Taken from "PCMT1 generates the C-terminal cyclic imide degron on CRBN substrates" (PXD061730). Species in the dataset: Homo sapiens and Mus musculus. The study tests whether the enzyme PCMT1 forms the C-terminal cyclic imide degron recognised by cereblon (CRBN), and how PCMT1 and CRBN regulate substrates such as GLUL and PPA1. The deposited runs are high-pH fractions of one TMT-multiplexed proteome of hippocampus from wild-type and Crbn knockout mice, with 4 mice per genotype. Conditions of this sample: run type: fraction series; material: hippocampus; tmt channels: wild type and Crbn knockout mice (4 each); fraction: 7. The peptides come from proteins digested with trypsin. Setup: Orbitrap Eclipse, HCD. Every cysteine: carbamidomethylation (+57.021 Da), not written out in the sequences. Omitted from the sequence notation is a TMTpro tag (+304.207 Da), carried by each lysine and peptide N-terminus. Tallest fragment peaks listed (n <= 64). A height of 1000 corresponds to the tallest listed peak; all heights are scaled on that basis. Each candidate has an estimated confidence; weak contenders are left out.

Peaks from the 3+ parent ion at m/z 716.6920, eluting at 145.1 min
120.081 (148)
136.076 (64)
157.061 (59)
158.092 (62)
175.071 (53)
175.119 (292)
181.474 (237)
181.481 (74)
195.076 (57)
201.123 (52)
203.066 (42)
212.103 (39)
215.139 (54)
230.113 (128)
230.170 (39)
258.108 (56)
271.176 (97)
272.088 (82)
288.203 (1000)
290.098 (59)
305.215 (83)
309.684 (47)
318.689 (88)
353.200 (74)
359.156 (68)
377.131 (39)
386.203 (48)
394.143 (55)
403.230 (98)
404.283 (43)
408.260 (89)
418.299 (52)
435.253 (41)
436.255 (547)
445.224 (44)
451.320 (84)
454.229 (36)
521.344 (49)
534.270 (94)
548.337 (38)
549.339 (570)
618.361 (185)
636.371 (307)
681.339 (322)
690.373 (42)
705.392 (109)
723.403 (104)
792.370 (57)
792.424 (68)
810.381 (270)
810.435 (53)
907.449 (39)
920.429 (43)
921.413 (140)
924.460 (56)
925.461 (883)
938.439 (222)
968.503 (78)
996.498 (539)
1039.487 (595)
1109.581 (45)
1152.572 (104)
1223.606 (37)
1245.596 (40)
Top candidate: MLSSSDAITQEFMDLR - weak or MISSSDAITQEFMDLR - weak
Mass alone cannot separate the I and L versions.
Marked peaks, taking the likeliest candidate: [(175.119, "y1"), (288.203, "y2"), (403.230, "y3"), (534.270, "y4"), (681.339, "y5"), (810.381, "y6"), (938.439, "y7"), (1039.487, "y8"), (1152.572, "y9"), (1223.606, "y10"), (436.255, "b1"), (549.339, "b2"), (636.371, "b3"), (723.403, "b4"), (810.435, "b5"), (925.461, "b6"), (996.498, "b7"), (1109.581, "b8"), (158.092, "y1-NH3"), (271.176, "y2-NH3"), (386.203, "y3-NH3"), (792.370, "y6-H2O"), (920.429, "y7-H2O"), (921.413, "y7-NH3"), (618.361, "b3-H2O"), (705.392, "b4-H2O"), (792.424, "b5-H2O"), (907.449, "b6-H2O"), (408.260, "a1"), (521.344, "a2"), (968.503, "a7"), (157.061, "int. SS-H2O"), (175.071, "int. SS"), (201.123, "int. LS"), (203.066, "int. SD"), (212.103, "int. TQ-H2O"), (215.139, "int. IT"), (230.113, "int. TQ"), (258.108, "int. QE"), (272.088, "int. SSD-H2O"), (290.098, "int. SSD"), (359.156, "int. TQE"), (377.131, "int. SSSD"), (394.143, "int. FMD"), (120.081, "F immonium"), (305.215, "whole tag")]